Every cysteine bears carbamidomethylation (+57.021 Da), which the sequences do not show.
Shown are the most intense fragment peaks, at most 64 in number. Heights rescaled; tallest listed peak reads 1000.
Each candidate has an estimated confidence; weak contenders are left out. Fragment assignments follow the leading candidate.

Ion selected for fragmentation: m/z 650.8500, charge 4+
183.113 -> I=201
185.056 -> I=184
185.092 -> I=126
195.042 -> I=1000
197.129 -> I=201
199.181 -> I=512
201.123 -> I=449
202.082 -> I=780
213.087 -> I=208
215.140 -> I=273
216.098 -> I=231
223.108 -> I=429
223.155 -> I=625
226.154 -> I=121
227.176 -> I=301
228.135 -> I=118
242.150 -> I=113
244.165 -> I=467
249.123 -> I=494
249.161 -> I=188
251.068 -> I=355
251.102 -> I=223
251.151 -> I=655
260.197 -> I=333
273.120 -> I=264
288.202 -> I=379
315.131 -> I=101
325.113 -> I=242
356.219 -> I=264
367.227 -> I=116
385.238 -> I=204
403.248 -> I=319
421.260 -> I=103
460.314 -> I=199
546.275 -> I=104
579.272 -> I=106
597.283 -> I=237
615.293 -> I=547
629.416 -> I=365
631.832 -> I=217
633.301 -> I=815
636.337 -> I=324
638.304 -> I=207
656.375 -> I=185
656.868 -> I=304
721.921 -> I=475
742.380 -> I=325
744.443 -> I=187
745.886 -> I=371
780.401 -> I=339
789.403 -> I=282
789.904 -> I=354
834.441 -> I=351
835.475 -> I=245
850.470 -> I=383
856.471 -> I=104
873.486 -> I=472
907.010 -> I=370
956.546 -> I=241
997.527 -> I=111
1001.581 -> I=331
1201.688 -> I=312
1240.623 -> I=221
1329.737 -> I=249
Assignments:
- 629.416: y5
- 744.443: y6 +D
- 873.486: y7 +E
- 1001.581: y8 +K
- 1201.688: y10 +SL
- 1329.737: y11 +Q
- 721.921: y12^2 +I
- 835.475: y14^2 +NL
- 956.546: y16^2 +NQ
- 202.082: b2 +SN
- 273.120: b3 +A
- 656.375: y11-H2O^2
- 656.868: y11-NH3^2
- 185.056: b2-NH3
Top hit: SNASLTNNQNLIQSLKEDLNKVR as its M+1 isotope
Match probability: 0.65
Not ruled out: SNASLTN[+0.9840]NQNLIQSLKEDLNKVR - 0.15; SNASLTNN[+0.9840]QNLIQSLKEDLNKVR - 0.05; another sequence or form - 0.15
Protein match: Nucleoprotein TPR (TPR, P12270)
Protein positions: 1385-1407

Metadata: The sample analysed here came from Homo sapiens. Sample details: material: colon mucosa biopsy (sigmoid); clinical group: ulcerative colitis (non-inflamed tissue); method: nanoLC C18, Q Exactive Plus, positive DDA, label-free. Protease: trypsin. The peptide ions were fragmented by HCD.